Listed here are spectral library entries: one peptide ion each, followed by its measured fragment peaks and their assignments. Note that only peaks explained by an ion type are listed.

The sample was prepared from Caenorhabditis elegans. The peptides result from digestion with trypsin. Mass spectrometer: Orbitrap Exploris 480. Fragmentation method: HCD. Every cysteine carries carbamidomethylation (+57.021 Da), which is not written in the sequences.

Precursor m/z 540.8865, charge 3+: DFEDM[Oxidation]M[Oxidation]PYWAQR
120.080: 229 = immonium F
136.075: 177 = immonium Y
159.091: 163 = immonium W
175.118: 142 = y1
235.106: 999 = a2
245.092: 36 = b2-H2O
263.068: 66 = int DM[Oxidation]
263.102: 163 = b2
295.077: 34 = int M[Oxidation]M[Oxidation]
303.176: 69 = y2
357.187: 26 = y3-NH3
374.099: 236 = int EDM[Oxidation]-H2O
374.212: 358 = y3
392.113: 77 = int EDM[Oxidation]
410.102: 37 = int DM[Oxidation]M[Oxidation]
410.707: 45 = y6^2+
507.169: 62 = b4
539.149: 42 = int EDM[Oxidation]M[Oxidation]
543.266: 33 = y4-NH3
560.290: 719 = y4
654.203: 85 = b5
723.355: 134 = y5
737.244: 41 = b6-CH4SO
801.241: 50 = b6
803.384: 32 = y6-NH3
820.404: 559 = y6
967.442: 43 = y7
Confidence in the match: secure, 99%

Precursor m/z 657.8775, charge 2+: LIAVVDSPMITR
143.117: 193 = int AV-CO
171.112: 150 = int AV
175.119: 93 = y1
199.180: 735 = a2
227.174: 528 = b2
298.211: 529 = b3
369.285: 104 = a4
397.280: 110 = b4
617.343: 157 = y5
704.374: 439 = y6
819.400: 576 = y7
918.476: 918 = y8
1017.533: 308 = y9
1088.571: 999 = y10
Confidence in the match: secure, 99%

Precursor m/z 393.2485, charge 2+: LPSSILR
157.096: 90 = int PS-CO
175.118: 111 = y1
183.148: 88 = a2
185.092: 102 = int PS
211.142: 83 = b2
271.176: 46 = y2-NH3
288.203: 44 = y2
336.704: 999 = y6^2+
385.211: 31 = b4
401.287: 49 = y3
488.316: 248 = y4
557.341: 40 = y5-H2O
575.347: 781 = y5
654.390: 37 = y6-H2O
672.400: 432 = y6
Confidence in the match: secure, 99%

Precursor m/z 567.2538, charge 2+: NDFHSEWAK
120.080: 724 = immonium F
129.102: 906 = y1-H2O
130.085: 641 = y1-NH3
147.112: 999 = y1
159.091: 201 = immonium W
202.081: 273 = a2
218.149: 401 = y2
230.076: 648 = b2
285.134: 126 = int FH
379.185: 327 = y6^2+
404.226: 230 = y3
452.716: 545 = y7^2+
510.229: 241 = y8^2+
514.201: 201 = b4
533.274: 170 = y4
558.251: 160 = precursor-H2O^2+
558.736: 399 = precursor-NH3^2+
620.299: 700 = y5
730.271: 243 = b6
739.348: 138 = y6-H2O
757.357: 646 = y6
904.427: 261 = y7
916.358: 156 = b7
987.392: 154 = b8
Confidence in the match: secure, 99%

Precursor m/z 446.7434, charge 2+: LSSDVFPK
120.080: 325 = immonium F
129.101: 291 = y1-H2O
147.112: 274 = y1
173.127: 651 = a2
201.122: 242 = b2
226.154: 139 = y2-H2O
244.164: 999 = y2
302.133: 116 = int SDV
389.166: 132 = int SSDV
391.235: 304 = y3
490.299: 136 = y4
605.330: 104 = y5
692.356: 556 = y6
779.391: 915 = y7
Confidence in the match: secure, 99%